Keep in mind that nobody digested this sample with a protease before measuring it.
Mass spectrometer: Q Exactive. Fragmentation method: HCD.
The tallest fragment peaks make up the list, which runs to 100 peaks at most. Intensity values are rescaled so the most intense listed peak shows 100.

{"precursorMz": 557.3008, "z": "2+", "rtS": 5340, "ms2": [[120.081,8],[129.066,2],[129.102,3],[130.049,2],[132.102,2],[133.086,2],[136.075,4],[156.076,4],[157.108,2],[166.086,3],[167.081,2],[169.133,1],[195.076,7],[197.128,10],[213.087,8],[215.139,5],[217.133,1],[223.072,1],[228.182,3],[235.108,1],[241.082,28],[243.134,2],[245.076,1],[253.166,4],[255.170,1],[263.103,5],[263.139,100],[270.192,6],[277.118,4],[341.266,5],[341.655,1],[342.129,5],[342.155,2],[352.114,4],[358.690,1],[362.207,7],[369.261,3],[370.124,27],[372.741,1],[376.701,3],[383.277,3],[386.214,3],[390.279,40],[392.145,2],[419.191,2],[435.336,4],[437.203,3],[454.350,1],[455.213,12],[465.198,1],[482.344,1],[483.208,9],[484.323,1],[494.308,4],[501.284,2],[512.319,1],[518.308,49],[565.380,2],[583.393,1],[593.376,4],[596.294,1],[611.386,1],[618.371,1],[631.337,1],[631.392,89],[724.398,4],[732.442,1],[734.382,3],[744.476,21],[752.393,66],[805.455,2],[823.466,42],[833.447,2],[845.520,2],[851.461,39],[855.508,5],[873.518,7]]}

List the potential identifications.
#1 (-17.03)-QEEILRVPF: 0.99

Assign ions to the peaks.
263.14 -> y2+, 631.39 -> y5+, 752.39 -> b6+, 518.31 -> y4+, 823.47 -> a7+, 851.46 -> b7+, 241.08 -> b2+, 370.12 -> b3+, 744.48 -> y6+, 455.21 -> a4+, 197.13 -> int VP, 483.21 -> b4+, 120.08 -> imm F, 213.09 -> a2+, 362.21 -> y3+, 873.52 -> y7+, 270.19 -> int LR, 855.51 -> y7-H2O+, 342.13 -> a3+, 215.14 -> int EI-CO, 352.11 -> b3-H2O+, 724.40 -> a6+, 369.26 -> int LRV, 166.09 -> y1+, 376.70 -> b6++, 383.28 -> int ILR, 734.38 -> b6-H2O+, 243.13 -> int EI, 833.45 -> b7-H2O+, 501.28 -> y4-NH3+, 482.34 -> int ILRV, 512.32 -> int EILR, 596.29 -> b5+, 223.07 -> b2-H2O+, 465.20 -> b4-H2O+, 372.74 -> y6++, 169.13 -> int VP-CO

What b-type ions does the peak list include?
b2, b3, b4, b5, b6 and b7.

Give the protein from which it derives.
Endoplasmic reticulum lectin 1 (ERLEC1, Q96DZ1), residues 280 to 288.

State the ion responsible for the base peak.
The ion observed at m/z 263.139 is y2+. It represents the last 2 residues (PF), charge 1+.

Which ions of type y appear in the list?
y1, y2, y3, y4, y5, y6 and y7.